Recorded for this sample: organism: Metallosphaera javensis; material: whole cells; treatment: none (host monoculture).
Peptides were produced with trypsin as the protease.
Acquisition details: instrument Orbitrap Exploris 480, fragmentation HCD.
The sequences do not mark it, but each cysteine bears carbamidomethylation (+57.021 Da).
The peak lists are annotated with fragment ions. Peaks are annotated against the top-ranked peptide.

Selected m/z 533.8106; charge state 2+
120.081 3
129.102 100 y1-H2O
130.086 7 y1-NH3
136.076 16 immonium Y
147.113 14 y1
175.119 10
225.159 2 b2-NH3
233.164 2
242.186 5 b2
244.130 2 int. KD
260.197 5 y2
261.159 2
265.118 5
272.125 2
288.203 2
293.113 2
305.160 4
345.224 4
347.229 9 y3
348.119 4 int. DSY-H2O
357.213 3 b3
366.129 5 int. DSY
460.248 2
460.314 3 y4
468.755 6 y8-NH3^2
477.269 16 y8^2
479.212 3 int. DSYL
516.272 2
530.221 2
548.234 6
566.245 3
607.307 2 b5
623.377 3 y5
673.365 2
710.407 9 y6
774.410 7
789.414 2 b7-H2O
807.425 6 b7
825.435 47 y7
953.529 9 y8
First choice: LKDSYLSIK - moderate; else LKDSYISIK - very weak
Measured neutral mass: 1065.607 Da
Probably co-isolated: YETNVDGLR [z=2] - y1 175.119, y2 288.203, b2 293.113, y3 345.224, y4 460.248, y6 673.365, y7 774.410